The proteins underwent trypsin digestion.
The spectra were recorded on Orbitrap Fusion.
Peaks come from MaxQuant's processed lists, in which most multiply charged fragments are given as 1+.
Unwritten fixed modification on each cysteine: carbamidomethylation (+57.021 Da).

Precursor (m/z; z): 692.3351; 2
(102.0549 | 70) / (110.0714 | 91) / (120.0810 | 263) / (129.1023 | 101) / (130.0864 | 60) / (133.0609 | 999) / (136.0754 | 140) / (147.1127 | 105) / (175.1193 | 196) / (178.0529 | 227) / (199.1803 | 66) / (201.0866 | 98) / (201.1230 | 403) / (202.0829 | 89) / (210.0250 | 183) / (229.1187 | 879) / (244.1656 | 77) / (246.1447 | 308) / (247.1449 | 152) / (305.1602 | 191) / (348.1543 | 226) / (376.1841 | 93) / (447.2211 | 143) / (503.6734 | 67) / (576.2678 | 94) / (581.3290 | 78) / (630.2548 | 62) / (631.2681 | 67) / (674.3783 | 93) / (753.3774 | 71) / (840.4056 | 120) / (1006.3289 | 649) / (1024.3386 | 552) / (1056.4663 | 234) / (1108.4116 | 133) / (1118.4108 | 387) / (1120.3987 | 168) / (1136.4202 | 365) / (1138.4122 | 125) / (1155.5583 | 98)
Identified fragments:
147.1127  y1+
581.3290  y5+
753.3774  y7+
840.4056  y8+
1056.4663  y10+
1155.5583  y11+
229.1187  b2+
129.1023  y1-H2O+
130.0864  y1-NH3+
201.1230  a2+
102.0549  immonium E
120.0810  immonium F
Possible sequences: {"VEVSESGDSSFIK": "very strong, 99%"}
Modified residues: none; Chemical formula: C59H94N14O24; Matched intensity: 29%; Cleavages seen: 6 of 12; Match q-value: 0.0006; Stretches of unproven order: V1-E2, S4-E5, G7-D8, S9-I12